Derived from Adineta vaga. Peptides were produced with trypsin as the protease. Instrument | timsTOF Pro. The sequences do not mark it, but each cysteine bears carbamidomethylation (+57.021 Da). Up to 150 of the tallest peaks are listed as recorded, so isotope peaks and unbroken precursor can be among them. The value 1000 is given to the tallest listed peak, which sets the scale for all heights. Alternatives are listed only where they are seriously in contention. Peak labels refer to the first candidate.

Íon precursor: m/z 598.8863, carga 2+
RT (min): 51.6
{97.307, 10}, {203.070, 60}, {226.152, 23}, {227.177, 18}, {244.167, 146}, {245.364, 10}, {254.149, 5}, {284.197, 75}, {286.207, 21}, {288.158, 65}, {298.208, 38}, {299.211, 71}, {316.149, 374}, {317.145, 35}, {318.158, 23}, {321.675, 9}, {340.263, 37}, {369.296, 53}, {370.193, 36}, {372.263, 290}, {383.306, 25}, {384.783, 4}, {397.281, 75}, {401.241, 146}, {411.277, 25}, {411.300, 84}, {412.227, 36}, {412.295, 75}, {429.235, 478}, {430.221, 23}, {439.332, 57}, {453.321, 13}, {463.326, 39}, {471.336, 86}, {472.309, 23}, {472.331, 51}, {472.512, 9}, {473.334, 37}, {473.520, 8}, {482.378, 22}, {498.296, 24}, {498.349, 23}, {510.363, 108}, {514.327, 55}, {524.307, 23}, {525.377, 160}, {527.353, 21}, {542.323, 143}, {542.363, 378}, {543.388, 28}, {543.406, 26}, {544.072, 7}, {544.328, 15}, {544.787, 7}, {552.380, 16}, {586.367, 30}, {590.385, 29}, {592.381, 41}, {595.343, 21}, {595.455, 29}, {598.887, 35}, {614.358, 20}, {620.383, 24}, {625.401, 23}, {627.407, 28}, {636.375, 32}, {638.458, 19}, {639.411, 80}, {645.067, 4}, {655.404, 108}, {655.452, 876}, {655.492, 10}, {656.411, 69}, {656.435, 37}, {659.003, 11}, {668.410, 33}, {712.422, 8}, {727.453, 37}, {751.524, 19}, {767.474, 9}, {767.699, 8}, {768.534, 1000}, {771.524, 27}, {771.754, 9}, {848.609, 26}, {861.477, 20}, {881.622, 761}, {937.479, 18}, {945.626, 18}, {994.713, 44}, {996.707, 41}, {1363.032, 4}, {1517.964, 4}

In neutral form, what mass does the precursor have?
It comes to 1195.758 Da, via (m/z − 1.00728) × 2.

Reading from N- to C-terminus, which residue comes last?
Lysine (K)

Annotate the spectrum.
- y7, 768.534
- y6, 655.452
- y8, 881.622
- b4, 429.235
- y5, 542.363
- b3, 316.149
- y3, 372.263
- y2, 244.167
- a4, 401.241
- b5, 542.323
- b6, 655.404
- y4, 471.336
- int. LILA, 411.300
- int. LAV, 284.197
- int. ILAV, 397.281
- int. LAVK, 412.295
- int. AVK, 299.211
- b6 isotope, 656.411
- a3, 288.158
- b2, 203.070
- a5, 514.327
- y9, 994.713
- int. LLI, 340.263
- parent++, 598.887
- a6, 627.407
- b5-H2O, 524.307
- y7-NH3, 751.524
- int. LL, 227.177
- y4-H2O, 453.321

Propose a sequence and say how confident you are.
SDLLILAVKPK
Certainty: 99%